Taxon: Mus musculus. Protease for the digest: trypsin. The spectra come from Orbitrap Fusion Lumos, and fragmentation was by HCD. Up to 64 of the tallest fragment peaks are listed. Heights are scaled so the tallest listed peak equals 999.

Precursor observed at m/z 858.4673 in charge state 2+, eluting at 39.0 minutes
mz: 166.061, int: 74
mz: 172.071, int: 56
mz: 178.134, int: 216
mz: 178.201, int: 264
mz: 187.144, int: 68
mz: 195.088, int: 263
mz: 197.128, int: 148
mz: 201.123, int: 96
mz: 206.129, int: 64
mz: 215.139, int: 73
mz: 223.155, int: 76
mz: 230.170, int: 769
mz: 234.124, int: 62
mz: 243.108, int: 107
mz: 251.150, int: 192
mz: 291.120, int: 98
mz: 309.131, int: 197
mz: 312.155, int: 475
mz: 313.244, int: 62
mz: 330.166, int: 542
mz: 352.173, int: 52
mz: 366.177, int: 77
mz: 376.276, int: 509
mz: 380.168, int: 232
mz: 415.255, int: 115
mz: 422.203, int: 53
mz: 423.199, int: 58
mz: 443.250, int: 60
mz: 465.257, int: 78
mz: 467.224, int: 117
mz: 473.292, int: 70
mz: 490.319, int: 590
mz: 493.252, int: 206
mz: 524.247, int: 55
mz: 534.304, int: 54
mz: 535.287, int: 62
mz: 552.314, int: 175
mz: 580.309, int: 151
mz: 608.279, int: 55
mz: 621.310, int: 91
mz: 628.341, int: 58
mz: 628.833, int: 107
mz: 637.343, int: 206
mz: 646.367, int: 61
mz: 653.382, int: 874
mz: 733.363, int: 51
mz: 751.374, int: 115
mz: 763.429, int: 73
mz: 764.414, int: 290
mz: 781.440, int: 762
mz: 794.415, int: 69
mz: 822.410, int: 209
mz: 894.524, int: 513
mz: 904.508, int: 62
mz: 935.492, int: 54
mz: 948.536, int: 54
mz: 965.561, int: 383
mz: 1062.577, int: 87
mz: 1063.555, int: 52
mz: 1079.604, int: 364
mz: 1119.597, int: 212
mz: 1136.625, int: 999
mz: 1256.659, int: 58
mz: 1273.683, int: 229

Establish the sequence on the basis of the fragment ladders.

Precursor m/z = 858.4673, charge = 2+, neutral mass = 1714.920 Da.

For the y series, read from the C-terminus and start from water plus a proton (19.018):
y1 376.276: +357.258 = K(+229.16)
y2 490.319: +114.043 = N
y3 653.382: +163.063 = Y
y4 781.440: +128.058 = Q
y5 894.524: +113.084 = L/I
y6 965.561: +71.037 = A
y7 1079.604: +114.043 = N
y8 1136.625: +57.021 = G
y9 1273.683: +137.058 = H
From the final y ion to the whole peptide (MH+): 442.24 = residues left unassigned

We read the b series from the N-terminus, starting from a proton (1.007):
b2 215.139: +214.132 = a gap, perhaps L/I + T
b3 330.166: +115.027 = D
b4 443.250: +113.084 = L/I
b5 580.309: +137.059 = H
b7 751.374: +171.065 = a gap, perhaps G + N
b8 822.410: +71.036 = A
b9 935.492: +113.082 = L/I
b10 1063.555: +128.063 = Q
Between the last b ion and the whole peptide (MH+ - H2O): 634.36 = residues left unassigned

Reading, N- to C-terminus: {214.132}DLHGNALQYNK[TMT6plex] (unresolved stretches are given as masses). Read L as L or I.

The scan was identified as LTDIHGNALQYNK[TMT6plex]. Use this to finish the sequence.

LT weighs 214.132, for the gap of 214.132.
Calculated mass 1714.921 Da; observed 1714.920 Da.

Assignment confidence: firm
What each peak is: y8 1136.63 | y3 653.38 | tag ion 230.17 | y4 781.44 | y2 490.32 | b3 330.17 | y5 894.52 | y1 376.28 | b3-H2O 312.16 | y6 965.56 | y7 1079.60 | y4-NH3 764.41 | internal HG 195.09 | internal HGNA 380.17 | y9 1273.68 | y8-NH3 1119.60 | b8 822.41 | y9++ 637.34 | internal HGN 309.13 | internal IH 251.15 | a5 552.31 | b5 580.31 | b2-H2O 197.13 | internal TDIH 467.22 | a4 415.26 | b7 751.37 | internal GNA 243.11 | y9-NH3++ 628.83 | y7-NH3 1062.58 | internal DIH 366.18 | internal IH-CO 223.16 | b2 215.14 | y4-H2O 763.43 | y2-NH3 473.29 | a8 794.42 | a2 187.14 | b4 443.25 | y9-NH3 1256.66 | internal DIHG 423.20 | internal GN 172.07 | y6-NH3 948.54 | b9 935.49 | b10 1063.56 | b7-H2O 733.36